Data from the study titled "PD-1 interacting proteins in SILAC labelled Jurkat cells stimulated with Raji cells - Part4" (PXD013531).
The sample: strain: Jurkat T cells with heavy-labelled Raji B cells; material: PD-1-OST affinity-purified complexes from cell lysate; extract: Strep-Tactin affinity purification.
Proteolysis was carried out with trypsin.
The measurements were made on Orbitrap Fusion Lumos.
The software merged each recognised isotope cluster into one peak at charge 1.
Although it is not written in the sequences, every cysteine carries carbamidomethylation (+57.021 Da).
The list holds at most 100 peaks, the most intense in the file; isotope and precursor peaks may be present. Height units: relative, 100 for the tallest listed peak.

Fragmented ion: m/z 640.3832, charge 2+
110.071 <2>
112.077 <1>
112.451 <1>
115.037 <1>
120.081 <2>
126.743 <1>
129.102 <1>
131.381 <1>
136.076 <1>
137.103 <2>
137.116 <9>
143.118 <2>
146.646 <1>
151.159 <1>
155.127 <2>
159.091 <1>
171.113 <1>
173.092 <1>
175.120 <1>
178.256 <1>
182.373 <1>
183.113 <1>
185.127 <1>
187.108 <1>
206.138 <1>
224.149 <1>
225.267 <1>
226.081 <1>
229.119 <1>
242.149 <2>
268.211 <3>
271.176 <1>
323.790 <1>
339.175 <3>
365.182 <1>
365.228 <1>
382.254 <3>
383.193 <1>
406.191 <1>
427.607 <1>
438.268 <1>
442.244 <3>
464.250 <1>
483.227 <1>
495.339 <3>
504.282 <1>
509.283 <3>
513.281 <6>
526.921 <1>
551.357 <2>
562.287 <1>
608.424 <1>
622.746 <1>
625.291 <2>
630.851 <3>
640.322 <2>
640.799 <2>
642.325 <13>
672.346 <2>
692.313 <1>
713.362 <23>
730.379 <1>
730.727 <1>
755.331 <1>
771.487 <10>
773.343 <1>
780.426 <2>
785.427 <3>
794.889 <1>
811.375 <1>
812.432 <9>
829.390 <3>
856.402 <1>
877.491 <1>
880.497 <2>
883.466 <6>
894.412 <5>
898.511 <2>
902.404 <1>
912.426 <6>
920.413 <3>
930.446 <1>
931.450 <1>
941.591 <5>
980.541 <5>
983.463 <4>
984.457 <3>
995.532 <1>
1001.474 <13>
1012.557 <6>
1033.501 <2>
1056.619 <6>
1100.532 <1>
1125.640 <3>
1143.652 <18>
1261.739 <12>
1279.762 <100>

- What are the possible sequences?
  * K[Label:13C(6)15N(2)]SDGIYIINLK[Label:13C(6)15N(2)] (0.99)

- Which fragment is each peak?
  155.127 y1+ +K[Label:13C(6)15N(2)]
268.211 y2+ +L
382.254 y3+ +N
495.339 y4+ +I
608.424 y5+ +I
771.487 y6+ +Y
941.591 y8+ +GI
1056.619 y9+ +D
1143.652 y10+ +S
224.149 b2+ +K[Label:13C(6)15N(2)]S
339.175 b3+ +D
509.283 b5+ +GI
672.346 b6+ +Y
785.427 b7+ +I
898.511 b8+ +I
1012.557 b9+ +N
1125.640 b10+ +L
137.116 y1-H2O+
365.228 y3-NH3+
206.138 b2-H2O+
880.497 b8-H2O+
995.532 b9-NH3+
1279.762 precursor+
504.282 internal-YIIN
136.076 immonium Y

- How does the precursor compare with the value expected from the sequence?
  Expected m/z 640.3832; deviation 0.0 ppm.

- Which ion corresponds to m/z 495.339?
  The peak at m/z 495.339 belongs to y4+, i.e. the last 4 residues (INLK), charge 1+.

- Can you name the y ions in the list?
  y1, y2, y3, y4, y5, y6, y8, y9 and y10.